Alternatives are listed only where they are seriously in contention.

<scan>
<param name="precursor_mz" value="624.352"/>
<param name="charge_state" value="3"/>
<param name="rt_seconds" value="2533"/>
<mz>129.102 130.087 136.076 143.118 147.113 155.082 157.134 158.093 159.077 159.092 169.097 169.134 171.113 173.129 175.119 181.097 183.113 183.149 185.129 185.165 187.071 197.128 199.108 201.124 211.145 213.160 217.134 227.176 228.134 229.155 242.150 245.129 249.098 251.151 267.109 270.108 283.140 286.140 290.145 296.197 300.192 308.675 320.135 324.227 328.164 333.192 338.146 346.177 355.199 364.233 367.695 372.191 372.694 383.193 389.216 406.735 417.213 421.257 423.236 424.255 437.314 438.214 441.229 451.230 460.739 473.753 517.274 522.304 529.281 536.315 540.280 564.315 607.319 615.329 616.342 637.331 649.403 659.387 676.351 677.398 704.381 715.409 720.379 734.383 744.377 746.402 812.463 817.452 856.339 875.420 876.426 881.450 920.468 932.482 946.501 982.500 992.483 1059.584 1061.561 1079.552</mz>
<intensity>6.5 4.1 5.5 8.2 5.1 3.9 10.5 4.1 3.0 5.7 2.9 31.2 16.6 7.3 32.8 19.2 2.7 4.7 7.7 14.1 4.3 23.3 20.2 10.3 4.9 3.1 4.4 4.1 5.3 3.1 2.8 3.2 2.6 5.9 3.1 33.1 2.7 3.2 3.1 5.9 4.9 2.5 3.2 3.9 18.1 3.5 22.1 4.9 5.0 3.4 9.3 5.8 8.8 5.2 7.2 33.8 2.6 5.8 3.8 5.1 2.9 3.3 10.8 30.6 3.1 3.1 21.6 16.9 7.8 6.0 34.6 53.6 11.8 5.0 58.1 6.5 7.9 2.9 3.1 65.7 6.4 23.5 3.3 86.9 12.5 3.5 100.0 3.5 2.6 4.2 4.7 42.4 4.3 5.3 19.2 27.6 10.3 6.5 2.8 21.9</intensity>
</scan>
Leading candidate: AEHLLLPGDIPVVQVDR 99%
Chemical formula: C84H139N23O25
Monoisotopic mass: 1870.0312 Da
Backbone bonds with an ion: 12 of 16
Residues whose order the peaks leave open: A1-H3, P7-D9
Fragment ions: {"y1-NH3": 158.093, "y1": 175.119, "int. PGD": 270.108, "int. GDI": 286.140, "y2": 290.145, "int. PVV": 296.197, "y5(2+)": 308.675, "b3-H2O": 320.135, "int. LLP": 324.227, "b3": 338.146, "int. HLL": 364.233, "y3-NH3": 372.191, "int. LPGD": 383.193, "y3": 389.216, "y7(2+)": 406.735, "a4": 423.236, "int. PVVQ": 424.255, "int. LLLP": 437.314, "b4": 451.230, "b9(2+)": 473.753, "y4": 517.274, "b5": 564.315, "y5": 616.342, "a6": 649.403, "b6-H2O": 659.387, "b6": 677.398, "y6": 715.409, "y7": 812.463, "b9": 946.501, "b10": 1059.584}
Probably co-isolated: VAPTFPDSIFR, charge 2, m/z 625.33; its peaks: b2 171.113, y4 522.304, y5 637.331, y6 734.383, y7 881.450, y8 982.500, y9 1079.552

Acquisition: The proteins had been digested by trypsin. Data acquired on Q Exactive.